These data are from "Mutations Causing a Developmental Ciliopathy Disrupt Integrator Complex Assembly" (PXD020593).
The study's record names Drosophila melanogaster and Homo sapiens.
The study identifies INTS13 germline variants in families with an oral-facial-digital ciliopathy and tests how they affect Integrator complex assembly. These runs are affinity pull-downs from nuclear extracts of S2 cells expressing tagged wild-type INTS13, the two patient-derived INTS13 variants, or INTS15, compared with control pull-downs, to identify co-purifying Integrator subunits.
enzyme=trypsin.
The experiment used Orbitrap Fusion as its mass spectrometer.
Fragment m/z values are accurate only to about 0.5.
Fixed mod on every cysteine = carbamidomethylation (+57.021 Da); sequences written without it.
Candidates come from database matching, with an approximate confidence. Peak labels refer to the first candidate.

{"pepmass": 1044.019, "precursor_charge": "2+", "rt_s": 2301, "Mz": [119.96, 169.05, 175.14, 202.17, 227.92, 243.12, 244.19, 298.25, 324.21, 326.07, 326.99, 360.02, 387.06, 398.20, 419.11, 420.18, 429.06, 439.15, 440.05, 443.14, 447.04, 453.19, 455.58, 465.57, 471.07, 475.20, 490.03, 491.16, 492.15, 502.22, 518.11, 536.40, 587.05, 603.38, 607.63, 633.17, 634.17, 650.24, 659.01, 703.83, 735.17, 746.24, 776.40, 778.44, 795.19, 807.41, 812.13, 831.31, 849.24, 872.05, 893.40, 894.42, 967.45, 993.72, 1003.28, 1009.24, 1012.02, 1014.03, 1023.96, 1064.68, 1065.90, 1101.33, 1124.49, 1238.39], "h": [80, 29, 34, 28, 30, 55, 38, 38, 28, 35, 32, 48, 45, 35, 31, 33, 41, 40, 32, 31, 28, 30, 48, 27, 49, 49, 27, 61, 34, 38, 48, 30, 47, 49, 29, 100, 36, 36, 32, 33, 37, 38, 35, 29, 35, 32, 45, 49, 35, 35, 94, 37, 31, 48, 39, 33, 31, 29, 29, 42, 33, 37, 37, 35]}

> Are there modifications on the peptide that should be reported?
The answer is no.

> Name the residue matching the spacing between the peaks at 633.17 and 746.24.
The distance between the peaks is 113.07, which fits the residue mass of leucine or isoleucine (L/I), 113.08.

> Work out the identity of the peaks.
* 633.17 = y6
* 746.24 = y7
* 893.40 = y8
* 1238.39 = y11
* 243.12 = b2
* 447.04 = b4
* 518.11 = b5
* 849.24 = b8
* 227.92 = y2-H2O
* 429.06 = b4-H2O
* 831.31 = b8-H2O
* 490.03 = a5
* 119.96 = immonium F
* 634.17 = y6 M+1
* 894.42 = y8 M+1

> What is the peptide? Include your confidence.
LEGFALMSDMVFITQSAAR (99%)

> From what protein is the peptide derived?
U5 small nuclear ribonucleoprotein 200 kDa helicase (Brr2, Q9VUV9, Drosophila melanogaster), residues 1072 to 1090.

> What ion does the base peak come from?
The peak at m/z 633.17 is assigned to y6, which represents the last 6 residues (TQSAAR), charge 1+.